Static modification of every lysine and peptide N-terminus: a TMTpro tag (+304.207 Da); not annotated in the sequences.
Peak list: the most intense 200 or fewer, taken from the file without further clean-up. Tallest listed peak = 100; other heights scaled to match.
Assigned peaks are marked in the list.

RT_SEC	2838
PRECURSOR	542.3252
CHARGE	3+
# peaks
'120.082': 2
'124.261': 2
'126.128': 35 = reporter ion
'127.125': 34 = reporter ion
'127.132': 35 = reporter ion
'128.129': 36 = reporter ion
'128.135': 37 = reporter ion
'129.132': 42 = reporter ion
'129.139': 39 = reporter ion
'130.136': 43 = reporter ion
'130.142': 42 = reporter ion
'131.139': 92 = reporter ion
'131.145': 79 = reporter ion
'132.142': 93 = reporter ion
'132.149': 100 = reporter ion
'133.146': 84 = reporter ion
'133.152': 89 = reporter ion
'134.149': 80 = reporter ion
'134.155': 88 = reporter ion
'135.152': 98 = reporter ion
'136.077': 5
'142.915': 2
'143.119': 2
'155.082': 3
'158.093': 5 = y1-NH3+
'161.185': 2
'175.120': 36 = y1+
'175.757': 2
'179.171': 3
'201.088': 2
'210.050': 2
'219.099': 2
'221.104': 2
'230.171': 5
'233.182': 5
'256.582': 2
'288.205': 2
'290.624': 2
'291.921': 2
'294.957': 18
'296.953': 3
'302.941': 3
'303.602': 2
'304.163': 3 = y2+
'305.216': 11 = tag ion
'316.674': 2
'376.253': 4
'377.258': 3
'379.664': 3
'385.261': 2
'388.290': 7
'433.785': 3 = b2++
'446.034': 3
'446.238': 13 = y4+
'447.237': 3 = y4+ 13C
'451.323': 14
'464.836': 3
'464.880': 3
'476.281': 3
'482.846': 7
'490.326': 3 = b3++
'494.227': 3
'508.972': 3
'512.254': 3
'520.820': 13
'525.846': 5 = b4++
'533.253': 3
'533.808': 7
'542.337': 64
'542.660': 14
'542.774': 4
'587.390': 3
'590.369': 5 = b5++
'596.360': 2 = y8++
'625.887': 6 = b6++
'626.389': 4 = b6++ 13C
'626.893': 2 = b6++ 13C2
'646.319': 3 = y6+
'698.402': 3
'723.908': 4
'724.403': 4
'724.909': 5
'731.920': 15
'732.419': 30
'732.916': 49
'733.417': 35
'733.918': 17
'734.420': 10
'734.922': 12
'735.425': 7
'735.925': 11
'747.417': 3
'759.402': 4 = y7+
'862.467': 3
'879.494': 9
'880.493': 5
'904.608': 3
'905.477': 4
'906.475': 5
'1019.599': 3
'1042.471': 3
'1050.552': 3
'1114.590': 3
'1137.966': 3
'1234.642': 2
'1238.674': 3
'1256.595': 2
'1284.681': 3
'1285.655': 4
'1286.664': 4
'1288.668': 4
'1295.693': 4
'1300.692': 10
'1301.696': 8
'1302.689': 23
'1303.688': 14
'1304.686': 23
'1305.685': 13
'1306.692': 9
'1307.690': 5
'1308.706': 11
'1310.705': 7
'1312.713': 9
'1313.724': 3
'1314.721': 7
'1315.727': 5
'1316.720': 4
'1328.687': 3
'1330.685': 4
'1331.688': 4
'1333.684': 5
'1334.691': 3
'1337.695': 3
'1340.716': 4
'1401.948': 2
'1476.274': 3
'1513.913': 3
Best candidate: EKLAEAAER (prob. 0.99)
Mods: only the fixed ones | Monoisotopic mass: 1623.9441 Da | Error: +5.9 ppm | Explained intensity: 64% | Bonds covered: 8 of 8 | Protein match: Small VCP/p97-interacting protein (Svip, Q3UZP4) | Protein positions: 23-31 | Taxon: Mus musculus | Order taken from the database: none

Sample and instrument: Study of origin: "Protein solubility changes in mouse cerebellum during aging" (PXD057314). Sample organism: Mus musculus. Experimental condition: run type: fraction series; material: cerebellum; fraction: 64. The proteins had been digested by trypsin. Spectra were acquired by HCD fragmentation; the instrument was Orbitrap Exploris 480.